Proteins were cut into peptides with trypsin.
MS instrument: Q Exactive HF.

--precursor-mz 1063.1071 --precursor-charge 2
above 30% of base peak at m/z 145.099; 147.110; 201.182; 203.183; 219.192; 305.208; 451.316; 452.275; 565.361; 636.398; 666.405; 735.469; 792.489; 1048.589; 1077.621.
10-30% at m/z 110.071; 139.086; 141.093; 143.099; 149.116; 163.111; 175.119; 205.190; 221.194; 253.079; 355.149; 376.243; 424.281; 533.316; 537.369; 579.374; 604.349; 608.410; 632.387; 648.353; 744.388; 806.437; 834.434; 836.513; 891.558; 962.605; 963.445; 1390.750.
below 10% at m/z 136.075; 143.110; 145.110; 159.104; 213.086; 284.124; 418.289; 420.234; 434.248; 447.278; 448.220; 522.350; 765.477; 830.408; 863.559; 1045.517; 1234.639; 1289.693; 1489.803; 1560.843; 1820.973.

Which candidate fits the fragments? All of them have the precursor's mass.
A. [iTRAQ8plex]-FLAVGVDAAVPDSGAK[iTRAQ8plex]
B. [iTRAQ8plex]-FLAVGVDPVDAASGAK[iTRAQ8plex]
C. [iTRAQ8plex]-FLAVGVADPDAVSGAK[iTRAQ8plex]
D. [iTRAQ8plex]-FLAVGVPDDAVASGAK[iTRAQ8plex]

C - [iTRAQ8plex]-FLAVGVADPDAVSGAK[iTRAQ8plex]. b and y ions with a match: 16 for A, 14 for B, 20 for C and 16 for D.

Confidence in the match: almost certain, 99%
Ions assigned: 451.316 (y1), 522.350 (y2), 579.374 (y3), 666.405 (y4), 765.477 (y5), 836.513 (y6), 1048.589 (y8), 1234.639 (y10), 1390.750 (y12), 1489.803 (y13), 1560.843 (y14), 452.275 (b1), 565.361 (b2), 636.398 (b3), 735.469 (b4), 792.489 (b5), 891.558 (b6), 962.605 (b7), 1077.621 (b8), 1289.693 (b10), 424.281 (a1), 537.369 (a2), 608.410 (a3), 863.559 (a6), 213.086 (int. DP), 284.124 (int. ADP)